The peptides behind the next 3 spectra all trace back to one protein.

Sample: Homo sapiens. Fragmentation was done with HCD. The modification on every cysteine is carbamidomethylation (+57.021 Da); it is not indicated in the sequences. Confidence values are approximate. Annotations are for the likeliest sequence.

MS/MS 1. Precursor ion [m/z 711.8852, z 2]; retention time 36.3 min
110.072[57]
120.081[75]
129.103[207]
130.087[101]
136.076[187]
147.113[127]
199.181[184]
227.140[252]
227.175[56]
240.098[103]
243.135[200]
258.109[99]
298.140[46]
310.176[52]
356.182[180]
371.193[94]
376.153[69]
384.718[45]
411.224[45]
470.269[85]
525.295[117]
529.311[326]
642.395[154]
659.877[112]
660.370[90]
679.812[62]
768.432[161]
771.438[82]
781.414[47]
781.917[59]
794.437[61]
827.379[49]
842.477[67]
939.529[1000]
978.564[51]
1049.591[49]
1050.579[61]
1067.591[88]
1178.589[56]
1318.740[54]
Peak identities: 529.311 = y5, 642.395 = y6, 771.438 = y7, 842.477 = y8, 939.529 = y9, 470.269 = y9++, 1067.591 = y10, 227.140 = b2, 356.182 = b3, 525.295 = y10-H2O++, 240.098 = internal EQ-H2O, 243.135 = internal LE, 258.109 = internal EQ, 298.140 = internal PAE, 371.193 = internal LEQ, 411.224 = internal PAEL
Rank 1: (ac)-ALEQPAELPASVR - near certain, 99%

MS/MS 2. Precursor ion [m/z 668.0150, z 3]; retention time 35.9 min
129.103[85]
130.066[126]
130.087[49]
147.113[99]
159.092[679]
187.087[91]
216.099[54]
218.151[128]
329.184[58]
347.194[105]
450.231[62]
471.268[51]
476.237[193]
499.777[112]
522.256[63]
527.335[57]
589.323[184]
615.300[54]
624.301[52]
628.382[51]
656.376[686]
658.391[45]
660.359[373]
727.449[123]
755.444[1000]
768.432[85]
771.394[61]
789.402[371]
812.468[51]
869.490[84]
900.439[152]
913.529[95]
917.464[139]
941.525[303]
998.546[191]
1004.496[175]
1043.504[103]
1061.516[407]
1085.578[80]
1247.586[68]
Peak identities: 147.113 = y1, 218.151 = y2, 347.194 = y3, 476.237 = y4, 589.323 = y5, 660.359 = y6, 789.402 = y7, 917.464 = y8, 1004.496 = y9, 1061.516 = y10, 1247.586 = y11, 624.301 = y11++, 527.335 = b4, 656.376 = b5, 755.444 = b6, 941.525 = b7, 471.268 = b7++, 998.546 = b8, 499.777 = b8++, 1085.578 = b9, 129.103 = y1-H2O, 130.087 = y1-NH3, 329.184 = y3-H2O, 771.394 = y7-H2O, 900.439 = y8-NH3, 450.231 = y8-H2O++, 1043.504 = y10-H2O, 522.256 = y10-H2O++, 615.300 = y11-H2O++, 628.382 = a5, 727.449 = a6, 913.529 = a7, 216.099 = internal SQ, 159.092 = imm(W)
Rank 1: (ac)-KRSLEVWGSQEALEEAK - very likely, 95%

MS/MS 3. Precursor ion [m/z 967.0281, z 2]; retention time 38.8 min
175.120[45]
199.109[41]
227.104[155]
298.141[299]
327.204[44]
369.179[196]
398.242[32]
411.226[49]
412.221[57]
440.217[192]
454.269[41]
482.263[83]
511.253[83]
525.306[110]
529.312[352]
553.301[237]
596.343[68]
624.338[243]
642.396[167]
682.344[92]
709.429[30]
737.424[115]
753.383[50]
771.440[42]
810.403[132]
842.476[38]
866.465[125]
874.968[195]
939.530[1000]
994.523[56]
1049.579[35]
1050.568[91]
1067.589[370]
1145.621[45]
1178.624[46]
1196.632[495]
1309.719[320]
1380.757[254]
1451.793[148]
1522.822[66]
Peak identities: 175.120 = y1, 529.312 = y5, 642.396 = y6, 771.440 = y7, 842.476 = y8, 939.530 = y9, 1067.589 = y10, 1196.632 = y11, 1309.719 = y12, 1380.757 = y13, 1451.793 = y14, 1522.822 = y15, 874.968 = y17++, 411.226 = b4, 482.263 = b5, 553.301 = b6, 624.338 = b7, 737.424 = b8, 866.465 = b9, 994.523 = b10, 1049.579 = y10-H2O, 1050.568 = y10-NH3, 1178.624 = y11-H2O, 454.269 = a5, 525.306 = a6, 596.343 = a7, 709.429 = a8, 199.109 = internal PE-CO, 227.104 = internal PE, 298.141 = internal PEA, 327.204 = internal AAAL, 369.179 = internal PEAA, 440.217 = internal PEAAA
Rank 1: ALPEAAALEQPAELPASVR - near certain, 99%

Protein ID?
DNA repair protein complementing XP-A cells (XPA, P23025).

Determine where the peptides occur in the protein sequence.
ALPEAAALEQPAELPASVR (7-25), ALEQPAELPASVR (13-25), KRSLEVWGSQEALEEAK (188-204).

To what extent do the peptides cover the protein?
Coverage: 36 of 273 residues, 13%.